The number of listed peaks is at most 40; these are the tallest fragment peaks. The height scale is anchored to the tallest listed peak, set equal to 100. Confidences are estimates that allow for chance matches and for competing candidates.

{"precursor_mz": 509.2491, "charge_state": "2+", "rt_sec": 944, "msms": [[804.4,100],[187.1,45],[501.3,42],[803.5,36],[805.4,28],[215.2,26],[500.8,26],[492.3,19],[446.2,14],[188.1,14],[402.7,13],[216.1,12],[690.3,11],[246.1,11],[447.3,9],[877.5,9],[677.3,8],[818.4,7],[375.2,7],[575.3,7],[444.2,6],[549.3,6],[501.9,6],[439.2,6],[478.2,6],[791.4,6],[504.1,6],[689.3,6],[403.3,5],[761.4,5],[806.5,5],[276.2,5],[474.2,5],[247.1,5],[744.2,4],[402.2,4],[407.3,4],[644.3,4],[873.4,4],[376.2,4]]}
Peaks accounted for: 246.1 = y(2), 375.2 = y(3), 446.2 = y(4), 689.3 = y(6), 803.5 = y(7), 402.2 = y(7)^2+, 215.2 = b(2), 444.2 = b(4), 187.1 = a(2)
Top candidate: TLNDQAEAR
Chance of being right: 99%
Chemical formula: C40H68N14O17 | Theoretical neutral mass: 1016.4887 Da | Precursor error: -4.9 ppm | Explained intensity: 28% | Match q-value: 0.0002 | Precursor neutral mass: 1016.484 Da | Order not shown by the fragments: T1-L2, A8-R9

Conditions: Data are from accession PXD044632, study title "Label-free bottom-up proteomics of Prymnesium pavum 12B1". The origin of the sample is Prymnesium parvum. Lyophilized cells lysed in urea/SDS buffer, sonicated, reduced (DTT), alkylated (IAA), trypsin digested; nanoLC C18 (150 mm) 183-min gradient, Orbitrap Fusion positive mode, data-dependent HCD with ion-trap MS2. Sample conditions: strain: 12B1; material: lyophilized cell pellet; extract: tryptic peptides (urea/SDS lysate). Cleaved with trypsin. Fragment spectra were generated by CID and measured on Orbitrap Fusion. Fragments were measured at unit resolution, so match them within 0.5 m/z.